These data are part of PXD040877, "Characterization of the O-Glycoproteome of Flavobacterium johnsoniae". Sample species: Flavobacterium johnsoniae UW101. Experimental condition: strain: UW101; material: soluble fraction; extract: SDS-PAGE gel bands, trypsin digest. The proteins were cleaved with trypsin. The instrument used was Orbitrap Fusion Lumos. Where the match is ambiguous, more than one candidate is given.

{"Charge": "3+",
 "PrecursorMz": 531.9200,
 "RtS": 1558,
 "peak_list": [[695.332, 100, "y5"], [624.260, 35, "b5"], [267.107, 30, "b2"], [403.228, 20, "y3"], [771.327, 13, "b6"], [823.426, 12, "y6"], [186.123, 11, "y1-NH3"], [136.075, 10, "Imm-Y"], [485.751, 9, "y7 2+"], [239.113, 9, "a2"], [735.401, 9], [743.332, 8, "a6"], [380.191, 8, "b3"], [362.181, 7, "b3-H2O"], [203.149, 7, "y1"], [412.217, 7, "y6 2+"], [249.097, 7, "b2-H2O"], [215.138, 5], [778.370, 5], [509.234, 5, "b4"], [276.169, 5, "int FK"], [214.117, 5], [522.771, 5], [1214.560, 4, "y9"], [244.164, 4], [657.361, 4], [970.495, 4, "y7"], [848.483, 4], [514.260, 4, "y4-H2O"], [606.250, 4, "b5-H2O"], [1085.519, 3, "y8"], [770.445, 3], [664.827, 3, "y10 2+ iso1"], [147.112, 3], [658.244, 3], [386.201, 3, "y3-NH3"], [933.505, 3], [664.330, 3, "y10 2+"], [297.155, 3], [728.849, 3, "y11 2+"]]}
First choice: HEIEDFKYEAER[Dimethyl], 0.90
Calculated mass: 1592.7471 Da; Cleavages seen: 9 of 11; Taxon: Flavobacterium johnsoniae; Precursor neutral mass: 1592.738 Da